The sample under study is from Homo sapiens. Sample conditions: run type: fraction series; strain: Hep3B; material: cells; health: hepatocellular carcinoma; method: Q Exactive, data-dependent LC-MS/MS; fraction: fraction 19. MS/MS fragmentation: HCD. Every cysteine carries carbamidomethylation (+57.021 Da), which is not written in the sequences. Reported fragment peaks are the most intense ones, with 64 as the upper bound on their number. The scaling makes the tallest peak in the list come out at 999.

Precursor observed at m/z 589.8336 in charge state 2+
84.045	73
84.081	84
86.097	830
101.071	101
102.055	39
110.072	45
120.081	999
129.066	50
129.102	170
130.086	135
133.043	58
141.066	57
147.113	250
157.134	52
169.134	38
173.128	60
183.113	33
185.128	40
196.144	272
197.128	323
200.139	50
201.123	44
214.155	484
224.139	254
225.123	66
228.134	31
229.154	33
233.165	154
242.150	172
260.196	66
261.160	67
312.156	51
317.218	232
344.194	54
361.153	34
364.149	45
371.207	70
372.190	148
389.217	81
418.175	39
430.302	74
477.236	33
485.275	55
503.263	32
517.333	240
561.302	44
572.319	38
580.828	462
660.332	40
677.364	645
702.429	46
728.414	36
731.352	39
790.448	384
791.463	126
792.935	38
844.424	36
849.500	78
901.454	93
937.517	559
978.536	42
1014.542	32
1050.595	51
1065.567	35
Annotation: 147.113 y1, 260.196 y2, 317.218 y3, 430.302 y4, 517.333 y5, 677.364 y6, 790.448 y7, 937.517 y8, 1050.595 y9, 242.150 b2, 389.217 b3, 129.102 y1-18, 130.086 y1-17, 660.332 y6-17, 224.139 b2-18, 225.123 b2-17, 371.207 b3-18, 372.190 b3-17, 485.275 b4-17, 731.352 b6-18, 901.454 b8-18, 1014.542 b9-18, 101.071 a1, 214.155 a2, 580.828 parent-18^2+, 173.128 SL-28 internal, 183.113 SL-18 internal, 201.123 SL internal, 233.165 LF-28 internal, 261.160 LF internal, 361.153 LCS internal, 418.175 CSLG internal, 84.045 imm Q-17, 84.081 imm K-17, 86.097 imm L/I, 120.081 imm F, 133.043 imm C(cam)
Peptide call: QLFLCSLGLK
Conf.: near certain
PTMs: only the fixed ones
Molecular formula: C54H91N13O14S
Theoretical neutral mass: 1177.6529 Da
Mass error: -0.2 ppm
Explained intensity: 81%
Protein: Endoribonuclease Dicer (DICER1, Q9UPY3)
Protein's organism: Homo sapiens
Neutral mass: 1177.653 Da